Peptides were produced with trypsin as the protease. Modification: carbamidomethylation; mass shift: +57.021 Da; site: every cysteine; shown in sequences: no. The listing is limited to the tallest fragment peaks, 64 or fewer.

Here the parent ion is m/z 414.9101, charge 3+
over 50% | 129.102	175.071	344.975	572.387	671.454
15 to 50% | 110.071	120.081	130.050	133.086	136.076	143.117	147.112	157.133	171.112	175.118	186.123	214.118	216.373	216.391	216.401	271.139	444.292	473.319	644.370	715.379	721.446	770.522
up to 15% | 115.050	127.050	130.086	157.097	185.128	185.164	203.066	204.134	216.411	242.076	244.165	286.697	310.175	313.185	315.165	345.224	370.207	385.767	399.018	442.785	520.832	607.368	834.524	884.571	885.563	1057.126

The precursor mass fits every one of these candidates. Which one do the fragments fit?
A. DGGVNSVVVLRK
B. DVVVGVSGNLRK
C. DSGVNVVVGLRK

C
Matched b and y fragment ions: 1 for A, 1 for B and 11 for C.

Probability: 99%
Peaks accounted for:
ion	m/z
y1-18	129.10
y1-17	130.09
y1	147.11
a2	175.07
b2	203.07
b3-18	242.08
internal GVN	271.14
y5(2+)	286.70
internal VNV	313.19
internal GVNV	370.21
y7(2+)	385.77
y8(2+)	442.79
y4	473.32
y10(2+)	520.83
y5	572.39
y6	671.45
y7	770.52
y8	884.57